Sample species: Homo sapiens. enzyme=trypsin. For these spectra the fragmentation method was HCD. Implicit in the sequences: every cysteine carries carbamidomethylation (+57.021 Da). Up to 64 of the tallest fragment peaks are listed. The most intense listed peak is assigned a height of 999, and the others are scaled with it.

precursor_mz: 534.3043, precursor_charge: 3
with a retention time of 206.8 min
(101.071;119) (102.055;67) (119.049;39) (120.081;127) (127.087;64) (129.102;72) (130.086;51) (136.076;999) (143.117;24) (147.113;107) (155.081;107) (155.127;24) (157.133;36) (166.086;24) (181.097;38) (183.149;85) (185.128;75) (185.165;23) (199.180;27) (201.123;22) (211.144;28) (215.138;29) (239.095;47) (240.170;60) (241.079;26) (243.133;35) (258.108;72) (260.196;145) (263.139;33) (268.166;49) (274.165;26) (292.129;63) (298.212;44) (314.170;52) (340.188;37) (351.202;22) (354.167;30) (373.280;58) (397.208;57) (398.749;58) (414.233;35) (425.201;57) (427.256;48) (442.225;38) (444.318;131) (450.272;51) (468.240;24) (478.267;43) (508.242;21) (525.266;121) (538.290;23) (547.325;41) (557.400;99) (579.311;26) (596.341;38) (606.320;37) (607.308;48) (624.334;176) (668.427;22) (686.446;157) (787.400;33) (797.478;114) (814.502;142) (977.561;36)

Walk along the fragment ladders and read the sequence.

For the precursor at m/z 534.3043 in charge state 3+, the neutral mass is 1599.891 Da.

Reading from the C-terminal end, the y series starts at water plus a proton (19.018):
y1 147.113: +128.095 = K
y2 260.196: +113.083 = L/I
y3 373.280: +113.084 = L/I
y4 444.318: +71.038 = A
y5 557.400: +113.082 = L/I
y6 686.446: +129.046 = E
y7 814.502: +128.056 = Q
y8 977.561: +163.059 = Y
From the final y ion to the full peptide (MH+): 623.34 = residues left unassigned

For the b series, read from the N-terminus and start from a proton (1.007):
b2 155.081: +154.074 = a mass that would fit G + P
b3 268.166: +113.085 = L/I
b4 397.208: +129.042 = E
b5 525.266: +128.058 = Q
b6 624.334: +99.068 = V
b7 787.400: +163.066 = Y

Combined: <154.074>LEQVYQELALLK. These steps give only the mass of each gap. Leu and Ile weigh the same, so both are written L.

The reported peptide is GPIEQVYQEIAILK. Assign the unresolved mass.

GP weighs 154.074, for the gap of 154.074.
Its calculated mass is 1599.887 Da, and the precursor gives 1599.891.

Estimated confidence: 99%
Annotation: y(1) (147.113), y(2) (260.196), y(3) (373.280), y(4) (444.318), y(5) (557.400), y(6) (686.446), y(7) (814.502), y(8) (977.561), b(2) (155.081), b(3) (268.166), b(4) (397.208), b(5) (525.266), b(6) (624.334), b(7) (787.400), y(1)-H2O (129.102), y(1)-NH3 (130.086), y(6)-H2O (668.427), y(7)-NH3 (797.478), y(7)-H2O^2+ (398.749), b(5)-NH3 (508.242), b(6)-H2O (606.320), b(6)-NH3 (607.308), a(2) (127.087), a(3) (240.170), a(6) (596.341), int(IA-CO) (157.133), int(PI-CO) (183.149), int(IA) (185.128), int(PI) (211.144), int(IE-CO) (215.138), int(IE) (243.133), int(EQ) (258.108), int(VY) (263.139), int(YQ) (292.129), int(IAI) (298.212), int(EIA) (314.170), int(PIE) (340.188), int(EIAI) (427.256), int(QEIA) (442.225), immonium Q (101.071), immonium E (102.055), immonium Y (136.076)